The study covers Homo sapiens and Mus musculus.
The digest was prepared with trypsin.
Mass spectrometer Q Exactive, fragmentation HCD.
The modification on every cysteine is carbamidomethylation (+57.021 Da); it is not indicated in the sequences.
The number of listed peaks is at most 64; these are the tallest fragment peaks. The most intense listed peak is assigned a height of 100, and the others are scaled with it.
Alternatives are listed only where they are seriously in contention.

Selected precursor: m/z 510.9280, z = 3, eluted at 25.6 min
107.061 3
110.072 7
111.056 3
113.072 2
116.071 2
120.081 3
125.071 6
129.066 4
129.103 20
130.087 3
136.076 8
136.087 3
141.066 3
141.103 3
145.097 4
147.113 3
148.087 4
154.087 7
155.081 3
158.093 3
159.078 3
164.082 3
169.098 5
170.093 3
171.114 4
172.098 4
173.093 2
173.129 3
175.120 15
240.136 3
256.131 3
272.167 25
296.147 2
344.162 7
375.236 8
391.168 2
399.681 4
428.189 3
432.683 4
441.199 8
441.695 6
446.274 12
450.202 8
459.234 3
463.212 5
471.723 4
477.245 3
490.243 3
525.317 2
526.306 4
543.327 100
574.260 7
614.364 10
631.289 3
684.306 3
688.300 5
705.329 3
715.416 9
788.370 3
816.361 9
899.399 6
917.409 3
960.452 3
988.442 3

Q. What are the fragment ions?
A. 175.120: y1; 375.236: y3; 446.274: y4; 543.327: y5; 272.167: y5(2+); 614.364: y6; 715.416: y7; 459.234: b5; 574.260: b6; 688.300: b8; 816.361: b9; 917.409: b10; 988.442: b11; 158.093: y1-NH3; 525.317: y5-H2O; 526.306: y5-NH3; 399.681: b9-H2O(2+); 899.399: b10-H2O; 450.202: b10-H2O(2+); 788.370: a9; 960.452: a11; 141.066: internal GT-H2O; 141.103: internal AP-CO; 145.097: internal TA-CO; 155.081: internal TA-H2O; 159.078: internal GT; 169.098: internal AP; 173.093: internal TA; 240.136: internal APA; 256.131: internal PAS

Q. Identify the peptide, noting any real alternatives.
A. GGTSRDGGQTAPASIR [high]

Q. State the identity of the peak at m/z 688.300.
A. The peak at m/z 688.300 is the ion b8, which here means the first 8 residues (GGTSRDGG), charge 1+.